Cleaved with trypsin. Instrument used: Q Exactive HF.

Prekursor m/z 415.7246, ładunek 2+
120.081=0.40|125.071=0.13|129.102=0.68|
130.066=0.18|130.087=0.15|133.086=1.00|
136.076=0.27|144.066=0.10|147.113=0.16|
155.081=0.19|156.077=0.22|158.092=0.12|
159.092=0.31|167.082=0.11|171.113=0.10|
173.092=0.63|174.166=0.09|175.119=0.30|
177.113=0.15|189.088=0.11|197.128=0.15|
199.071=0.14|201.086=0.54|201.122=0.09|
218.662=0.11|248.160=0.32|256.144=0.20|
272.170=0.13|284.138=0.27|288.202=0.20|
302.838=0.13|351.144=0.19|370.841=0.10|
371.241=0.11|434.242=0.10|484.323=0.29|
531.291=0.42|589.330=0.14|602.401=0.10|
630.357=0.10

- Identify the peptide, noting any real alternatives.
  AEVPWTK (high)

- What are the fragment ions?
  y1 (147.113), y2 (248.160), y3 (434.242), y4 (531.291), y5 (630.357), b2 (201.086), y1-H2O (129.102), y1-NH3 (130.087), a2 (173.092), W immonium (159.092)

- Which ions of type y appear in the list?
  y1, y2, y3, y4 and y5.

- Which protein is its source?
  Acetyl-coenzyme A synthetase (An04g05620, A0A3F3RQV9, Aspergillus niger), residues 243 to 249; number of other genes with the same peptide: 7.

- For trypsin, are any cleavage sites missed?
  Missed sites: 0.